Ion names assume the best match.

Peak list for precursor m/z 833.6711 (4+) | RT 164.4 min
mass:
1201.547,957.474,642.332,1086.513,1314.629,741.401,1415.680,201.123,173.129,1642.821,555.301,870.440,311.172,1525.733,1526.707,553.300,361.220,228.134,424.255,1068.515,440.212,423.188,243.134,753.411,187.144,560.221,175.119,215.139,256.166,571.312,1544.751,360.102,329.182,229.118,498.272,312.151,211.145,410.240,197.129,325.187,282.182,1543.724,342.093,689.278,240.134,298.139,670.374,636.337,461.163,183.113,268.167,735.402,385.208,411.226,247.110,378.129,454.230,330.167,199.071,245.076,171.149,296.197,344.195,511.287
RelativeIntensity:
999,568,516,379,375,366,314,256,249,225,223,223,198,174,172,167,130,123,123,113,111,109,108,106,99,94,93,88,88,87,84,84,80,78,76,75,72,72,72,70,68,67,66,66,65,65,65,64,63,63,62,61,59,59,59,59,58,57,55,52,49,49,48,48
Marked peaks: 175.119 [y1] | 361.220 [y3] | 498.272 [y4] | 555.301 [y5] | 642.332 [y6] | 741.401 [y7] | 870.440 [y8] | 957.474 [y9] | 1086.513 [y10] | 1201.547 [y11] | 1314.629 [y12] | 1415.680 [y13] | 1543.724 [y14] | 1642.821 [y15] | 256.166 [b3] | 385.208 [b4] | 571.312 [b6] | 670.374 [b7] | 344.195 [y3-NH3] | 1068.515 [y10-H2O] | 1525.733 [y14-H2O] | 1526.707 [y14-NH3] | 454.230 [b5-H2O] | 553.300 [b6-H2O] | 753.411 [b8-H2O] | 173.129 [internal-VT-CO] | 183.113 [internal-VT-H2O] | 187.144 [internal-IT-CO] | 197.129 [internal-IT-H2O] | 201.123 [internal-VT] | 215.139 [internal-IT] | 228.134 [internal-VQ] | 229.118 [internal-VE] | 243.134 [internal-IE] | 245.076 [internal-ED] | 311.172 [internal-VQT-H2O] | 329.182 [internal-VQT] | 330.167 [internal-IES] | 342.093 [internal-EDD-H2O] | 360.102 [internal-EDD] | 378.129 [internal-DDF]
Matches:
#1 AAIESVVTVEDDFITVVQTIDESEVSGHSVR, very strong
PTMs: none
Molecular formula: C143H231N37O54
Theoretical neutral mass: 3330.6467 Da
Error: +2.6 ppm
Bond coverage: 18 of 30
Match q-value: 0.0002
Measured neutral mass: 3330.655 Da
Order not fixed by the main ion series: A1-I3, S5-V6, T8-V16, S29-V30

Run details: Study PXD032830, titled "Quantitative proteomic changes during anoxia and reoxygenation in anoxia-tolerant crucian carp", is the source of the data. The study asks how the proteome of the anoxia-tolerant crucian carp responds to anoxia and reoxygenation. Brain, heart and liver from fish kept in normoxia, five days of anoxia, or five days of anoxia plus one day of reoxygenation (six fish per group) were analysed by label-free proteomics. The sample: organism: Carassius carassius. Digestion: trypsin. MS/MS acquired on Q Exactive.